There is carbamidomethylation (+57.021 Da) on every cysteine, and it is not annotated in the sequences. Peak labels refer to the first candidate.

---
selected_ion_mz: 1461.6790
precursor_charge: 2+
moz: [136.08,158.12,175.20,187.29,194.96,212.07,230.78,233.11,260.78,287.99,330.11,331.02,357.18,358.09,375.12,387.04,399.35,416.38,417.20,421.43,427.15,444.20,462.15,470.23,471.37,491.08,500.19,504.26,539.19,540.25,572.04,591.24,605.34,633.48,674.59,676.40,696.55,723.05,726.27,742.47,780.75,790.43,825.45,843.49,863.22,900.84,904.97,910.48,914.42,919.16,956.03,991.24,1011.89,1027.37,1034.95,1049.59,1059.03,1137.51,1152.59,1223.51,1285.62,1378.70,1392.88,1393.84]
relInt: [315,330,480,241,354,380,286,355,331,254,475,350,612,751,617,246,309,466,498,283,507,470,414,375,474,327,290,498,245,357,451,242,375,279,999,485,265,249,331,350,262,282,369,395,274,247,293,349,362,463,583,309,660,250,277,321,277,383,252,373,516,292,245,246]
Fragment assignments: 175.20 -> y1; 1049.59 -> y9; 1223.51 -> y11; 212.07 -> b2; 375.12 -> b3; 462.15 -> b4; 790.43 -> b8; 357.18 -> b3-H2O; 358.09 -> b3-NH3; 444.20 -> b4-H2O; 136.08 -> imm(Y)
Putative IDs:
1. NPYSLGASPAGPAFGGSPASSMEDASEVIR [0.90]
Calculated monoisotopic mass: 2921.3502 Da
Precursor error: -2.3 ppm
Bonds covered: 7 of 29
Organism: Rattus norvegicus

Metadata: The sample derives from Rattus norvegicus. The study asks how semisynthetic fusicoccin-A derivatives, which promote neurite outgrowth, change the 14-3-3 protein interactome in neurons. Lysates of cultured rat cortical neurons were pulled down with GST-14-3-3 epsilon (wild type or the K49E binding mutant) in the presence of fusicoccin-A, FC-NCPC or ethanol vehicle, and the bound proteins were identified by LC-MS/MS. Recorded for this sample: material: cortical neuron lysate; time: 7 days in vitro; extract: GST-14-3-3 epsilon pull-down. The protease here was trypsin. The mass spectrometer was Orbitrap Fusion. Fragment tolerance: 0.5 m/z.